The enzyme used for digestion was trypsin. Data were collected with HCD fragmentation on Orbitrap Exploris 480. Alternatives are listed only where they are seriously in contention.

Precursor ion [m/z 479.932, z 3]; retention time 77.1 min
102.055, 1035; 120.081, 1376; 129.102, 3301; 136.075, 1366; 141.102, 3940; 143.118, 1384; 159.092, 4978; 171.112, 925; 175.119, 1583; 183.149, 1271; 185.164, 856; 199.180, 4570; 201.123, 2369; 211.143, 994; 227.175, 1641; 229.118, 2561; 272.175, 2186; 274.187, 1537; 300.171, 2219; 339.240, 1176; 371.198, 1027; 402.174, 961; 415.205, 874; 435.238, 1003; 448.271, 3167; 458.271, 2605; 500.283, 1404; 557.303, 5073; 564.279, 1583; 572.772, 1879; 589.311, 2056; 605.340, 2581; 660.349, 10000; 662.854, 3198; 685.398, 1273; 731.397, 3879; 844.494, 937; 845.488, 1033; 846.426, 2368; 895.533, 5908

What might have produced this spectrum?
IDAGWPLKPGEVR (confidence 0.99)

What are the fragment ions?
102.055 (immonium E), 159.092 (immonium W), 175.119 (y1), 201.123 (a2), 229.118 (b2), 274.187 (y2), 339.240 (int PLK), 448.271 (y8++), 557.303 (y5), 605.340 (y11++), 662.854 (y12++), 685.398 (y6), 895.533 (y8)